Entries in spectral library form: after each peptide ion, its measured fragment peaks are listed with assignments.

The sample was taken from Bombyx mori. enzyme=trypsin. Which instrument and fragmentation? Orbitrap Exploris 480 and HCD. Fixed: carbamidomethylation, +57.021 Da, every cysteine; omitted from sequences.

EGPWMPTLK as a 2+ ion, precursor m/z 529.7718
120.081 | 100.0
129.102 | 92.3 <y1-H2O>
130.086 | 30.3 <y1-NH3>
136.076 | 87.0
143.118 | 34.8
147.113 | 55.1 <y1>
159.092 | 16.7 <Imm-W>
162.092 | 14.7
171.113 | 20.0
175.119 | 44.0
183.149 | 12.5
199.072 | 14.4
215.139 | 12.4
223.108 | 91.0
251.103 | 23.2
256.146 | 17.2
260.197 | 27.8 <y2>
283.144 | 22.5
284.142 | 37.1
294.181 | 12.8
325.155 | 15.9
327.131 | 28.0
330.695 | 12.9
389.130 | 12.8
424.199 | 59.8
436.738 | 21.0 <y7++>
440.288 | 14.6 <y4-H2O>
452.193 | 25.1 <b4-H2O>
458.298 | 90.0 <y4>
563.335 | 12.6
571.313 | 12.2
589.339 | 48.0 <y5>
619.358 | 45.6
660.384 | 78.5
671.424 | 29.4
747.373 | 23.1
766.426 | 32.5
775.418 | 27.2 <y6>
807.454 | 31.2
929.490 | 25.9 <y8>
Estimated probability: 99%